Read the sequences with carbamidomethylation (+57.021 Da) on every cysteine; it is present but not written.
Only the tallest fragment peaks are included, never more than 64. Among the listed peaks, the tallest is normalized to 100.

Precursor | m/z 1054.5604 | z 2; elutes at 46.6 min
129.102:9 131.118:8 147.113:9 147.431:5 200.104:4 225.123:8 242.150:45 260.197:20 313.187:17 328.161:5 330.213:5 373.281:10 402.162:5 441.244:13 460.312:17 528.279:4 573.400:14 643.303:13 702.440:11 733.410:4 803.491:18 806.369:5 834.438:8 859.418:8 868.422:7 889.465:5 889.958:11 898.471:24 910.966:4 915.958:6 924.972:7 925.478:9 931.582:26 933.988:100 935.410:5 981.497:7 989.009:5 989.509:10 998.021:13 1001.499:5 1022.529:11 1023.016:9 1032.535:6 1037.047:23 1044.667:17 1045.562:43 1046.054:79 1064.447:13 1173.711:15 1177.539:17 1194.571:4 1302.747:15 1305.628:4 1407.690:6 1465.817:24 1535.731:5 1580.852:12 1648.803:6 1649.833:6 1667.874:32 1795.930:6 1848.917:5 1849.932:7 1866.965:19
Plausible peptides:
* LQAQSDYEEIKTELSILK (very strong)
Modifications: none
Chemical formula: C93H154N22O33
Calculated mass: 2107.1049 Da
Precursor error: +0.7 ppm
Share of listed intensity explained: 90%
Stretches of unproven order: none
Fragment assignments: {"933.99": "y16²⁺", "1046.05": "p-NH3²⁺", "242.15": "b2", "1045.56": "p-H2O²⁺", "1667.87": "y14", "931.58": "y8", "1465.82": "y12", "898.47": "y15²⁺", "260.20": "y2", "1866.97": "y16", "803.49": "y7", "1044.67": "y9", "1177.54": "b10", "313.19": "b3", "460.31": "y4", "1173.71": "y10", "1302.75": "y11", "573.40": "y5", "1064.45": "b9", "441.24": "b4", "643.30": "b6", "998.02": "y17²⁺", "1580.85": "y13", "889.96": "y15-NH3²⁺", "702.44": "y6", "989.51": "y17-NH3²⁺", "373.28": "y3", "129.10": "y1-H2O", "147.11": "y1", "925.48": "y16-NH3²⁺", "859.42": "b15-H2O²⁺", "834.44": "y14²⁺", "225.12": "b2-NH3", "868.42": "b15²⁺", "981.50": "b17²⁺", "1849.93": "y16-NH3", "924.97": "b16²⁺", "1795.93": "y15", "1648.80": "b14", "915.96": "b16-H2O²⁺", "889.47": "y15-H2O²⁺", "806.37": "b7", "1535.73": "b13", "935.41": "b8", "328.16": "internal QAQ", "1848.92": "b16", "402.16": "internal AQSD", "989.01": "y17-H2O²⁺", "200.10": "internal QA", "1305.63": "b11", "733.41": "y12²⁺", "528.28": "b5"}

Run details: Conditions of this sample: run type: standard. The fragmentation method was HCD. Source: synthetic peptides.